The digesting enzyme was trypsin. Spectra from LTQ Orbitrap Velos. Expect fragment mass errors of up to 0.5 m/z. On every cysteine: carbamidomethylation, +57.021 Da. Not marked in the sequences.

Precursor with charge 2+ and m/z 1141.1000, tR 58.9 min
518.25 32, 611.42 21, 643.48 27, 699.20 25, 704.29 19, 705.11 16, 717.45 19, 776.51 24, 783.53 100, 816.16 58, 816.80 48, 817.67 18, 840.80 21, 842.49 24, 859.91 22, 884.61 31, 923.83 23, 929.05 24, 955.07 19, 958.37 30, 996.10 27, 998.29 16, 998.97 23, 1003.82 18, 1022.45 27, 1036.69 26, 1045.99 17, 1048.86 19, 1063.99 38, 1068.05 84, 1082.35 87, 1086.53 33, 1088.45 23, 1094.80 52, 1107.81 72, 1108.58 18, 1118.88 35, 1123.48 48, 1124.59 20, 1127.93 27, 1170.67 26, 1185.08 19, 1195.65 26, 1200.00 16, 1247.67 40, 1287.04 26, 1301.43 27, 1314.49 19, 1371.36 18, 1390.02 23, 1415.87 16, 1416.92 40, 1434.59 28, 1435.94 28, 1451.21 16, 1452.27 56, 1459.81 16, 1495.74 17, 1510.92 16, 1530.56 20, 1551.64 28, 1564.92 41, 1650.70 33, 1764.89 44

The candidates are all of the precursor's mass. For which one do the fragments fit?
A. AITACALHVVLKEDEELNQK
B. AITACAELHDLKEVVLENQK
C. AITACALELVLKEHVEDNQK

Answer: B

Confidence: high, 99%
Peak assignments: {"y4": 518.25, "b7-18": 699.20, "b14^2": 776.51, "y8": 958.37, "y18^2": 1048.86, "b19^2": 1068.05, "b10": 1082.35, "y9": 1086.53, "y11": 1314.49, "b13-18": 1434.59, "b14": 1551.64, "y13": 1564.92, "b15": 1650.70, "y15": 1764.89}